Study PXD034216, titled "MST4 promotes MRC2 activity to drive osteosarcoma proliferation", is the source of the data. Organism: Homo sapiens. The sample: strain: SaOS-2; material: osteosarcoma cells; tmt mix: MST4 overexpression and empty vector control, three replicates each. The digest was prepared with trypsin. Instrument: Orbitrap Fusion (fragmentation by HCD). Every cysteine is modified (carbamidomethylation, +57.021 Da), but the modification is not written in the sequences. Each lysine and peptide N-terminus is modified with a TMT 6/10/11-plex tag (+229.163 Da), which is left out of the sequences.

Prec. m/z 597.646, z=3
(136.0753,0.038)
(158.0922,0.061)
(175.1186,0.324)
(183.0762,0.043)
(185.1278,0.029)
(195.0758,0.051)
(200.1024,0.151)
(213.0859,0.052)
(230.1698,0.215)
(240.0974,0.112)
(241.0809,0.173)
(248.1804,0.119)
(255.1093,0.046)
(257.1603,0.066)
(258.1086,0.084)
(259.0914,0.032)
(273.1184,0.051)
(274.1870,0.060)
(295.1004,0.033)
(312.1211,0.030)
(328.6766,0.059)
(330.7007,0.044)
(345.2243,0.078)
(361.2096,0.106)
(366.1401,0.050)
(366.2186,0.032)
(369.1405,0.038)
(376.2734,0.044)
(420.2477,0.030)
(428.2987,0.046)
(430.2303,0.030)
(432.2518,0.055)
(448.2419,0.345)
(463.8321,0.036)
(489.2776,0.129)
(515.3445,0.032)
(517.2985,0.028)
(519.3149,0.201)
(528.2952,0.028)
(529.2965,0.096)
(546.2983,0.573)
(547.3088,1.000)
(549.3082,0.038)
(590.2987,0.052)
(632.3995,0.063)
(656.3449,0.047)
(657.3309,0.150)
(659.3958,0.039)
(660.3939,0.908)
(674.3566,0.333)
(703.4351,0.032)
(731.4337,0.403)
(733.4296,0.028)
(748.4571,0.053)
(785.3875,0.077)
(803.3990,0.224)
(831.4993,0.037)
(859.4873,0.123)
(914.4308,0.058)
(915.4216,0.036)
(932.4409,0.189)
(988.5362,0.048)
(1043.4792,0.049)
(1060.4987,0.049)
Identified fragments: 158.09 = y1-NH3, 175.12 = y1, 185.13 = LA internal, 200.10 = AQ internal, 230.17 = tag ion, 240.10 = QE-H2O internal, 241.08 = EE-H2O internal, 257.16 = y2-NH3, 258.11 = QE internal, 259.09 = EE internal, 273.12 = GGSA internal, 274.19 = y2, 328.68 = y7-H2O^2, 345.22 = y3, 361.21 = b1, 420.25 = a2, 430.23 = b2-H2O, 432.25 = y4, 448.24 = b2, 489.28 = y5, 519.31 = a3, 529.30 = b3-H2O, 546.30 = y6, 547.31 = b3, 632.40 = a4, 656.34 = y7-H2O, 657.33 = y7-NH3, 660.39 = b4, 674.36 = y7, 703.44 = a5, 731.43 = b5, 785.39 = y8-H2O, 803.40 = y8, 831.50 = a6, 859.49 = b6, 914.43 = y9-H2O, 915.42 = y9-NH3, 932.44 = y9, 988.54 = b7, 1043.48 = y10-NH3, 1060.50 = y10
Peptide call: MSVLAQEEQGGSAVR, 99%
Share of listed intensity explained: 87%
Backbone bonds with an ion: 14 of 14
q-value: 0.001
Source protein: Negative elongation factor C/D (NELFCD, Q8IXH7)
Taxon: Homo sapiens
Peptide ends: one end was not made by the enzyme